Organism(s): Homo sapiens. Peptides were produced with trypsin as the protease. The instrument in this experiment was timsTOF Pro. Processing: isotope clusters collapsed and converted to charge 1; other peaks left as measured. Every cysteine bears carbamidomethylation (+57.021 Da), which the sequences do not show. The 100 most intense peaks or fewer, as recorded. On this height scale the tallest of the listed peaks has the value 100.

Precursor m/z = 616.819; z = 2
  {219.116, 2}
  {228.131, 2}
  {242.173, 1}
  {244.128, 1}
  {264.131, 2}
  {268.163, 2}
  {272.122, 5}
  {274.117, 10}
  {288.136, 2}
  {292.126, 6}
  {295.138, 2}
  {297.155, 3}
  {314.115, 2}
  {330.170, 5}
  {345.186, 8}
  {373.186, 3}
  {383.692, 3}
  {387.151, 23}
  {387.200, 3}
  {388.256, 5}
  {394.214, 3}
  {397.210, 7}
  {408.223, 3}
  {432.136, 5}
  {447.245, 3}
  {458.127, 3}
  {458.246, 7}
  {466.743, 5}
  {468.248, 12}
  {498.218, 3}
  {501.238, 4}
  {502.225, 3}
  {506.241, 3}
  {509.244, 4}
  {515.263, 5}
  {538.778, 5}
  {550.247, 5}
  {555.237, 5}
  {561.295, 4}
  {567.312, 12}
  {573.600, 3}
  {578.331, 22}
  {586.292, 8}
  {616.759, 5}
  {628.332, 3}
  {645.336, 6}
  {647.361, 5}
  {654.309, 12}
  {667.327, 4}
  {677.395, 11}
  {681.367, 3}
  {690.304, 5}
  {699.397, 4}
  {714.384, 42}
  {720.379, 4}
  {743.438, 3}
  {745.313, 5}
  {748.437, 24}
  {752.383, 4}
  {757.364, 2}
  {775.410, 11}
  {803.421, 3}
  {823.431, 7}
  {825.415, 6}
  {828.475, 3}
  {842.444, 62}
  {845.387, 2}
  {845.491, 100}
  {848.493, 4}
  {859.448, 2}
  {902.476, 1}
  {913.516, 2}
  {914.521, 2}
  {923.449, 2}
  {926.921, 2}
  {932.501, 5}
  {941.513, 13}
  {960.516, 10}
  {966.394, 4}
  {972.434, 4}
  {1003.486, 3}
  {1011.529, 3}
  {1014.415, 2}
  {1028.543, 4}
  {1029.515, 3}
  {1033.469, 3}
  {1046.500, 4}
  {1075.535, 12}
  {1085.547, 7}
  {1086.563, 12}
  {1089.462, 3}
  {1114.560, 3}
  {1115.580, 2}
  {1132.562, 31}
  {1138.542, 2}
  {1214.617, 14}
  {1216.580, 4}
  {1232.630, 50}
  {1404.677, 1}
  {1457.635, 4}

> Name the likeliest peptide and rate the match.
1. FGSVQFVASYK	99%

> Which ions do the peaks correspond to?
244.128 internal-GSV | 264.131 a3 | 274.117 b3-H2O | 292.126 b3 | 373.186 b4-H2O | 397.210 y3 | 468.248 y4 | 501.238 b5-H2O | 502.225 b5-NH3 | 567.312 y5 | 714.384 y6 | 825.415 y7-NH3 | 842.444 y7 | 923.449 b9 | 941.513 y8 | 1011.529 y9-NH3 | 1028.543 y9 | 1085.547 y10 | 1232.630 parent

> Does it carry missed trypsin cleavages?
Zero.

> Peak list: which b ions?
b3 and b9.